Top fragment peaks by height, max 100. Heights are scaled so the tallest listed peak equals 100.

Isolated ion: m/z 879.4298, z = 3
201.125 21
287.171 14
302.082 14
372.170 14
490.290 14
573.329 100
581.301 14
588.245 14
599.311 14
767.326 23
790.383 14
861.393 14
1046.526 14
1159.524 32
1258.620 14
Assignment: AVC(+57.02)QNDRGEDVSGSLC(+57.02)PVPPPPER, possible, 60%
Neutral mass: 2635.268 Da
Interpreted peaks: 581.301 (y(10)++)

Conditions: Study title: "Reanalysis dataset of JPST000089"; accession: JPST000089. This sample is of Homo sapiens origin. Peptides were identified with three search engines combined by a search-engine-independent score at 1% false discovery rate. Runs appear to be repeated analyses of one cell line without experimental groups. Proteolysis: trypsin. Note that the instrument was TripleTOF 5600.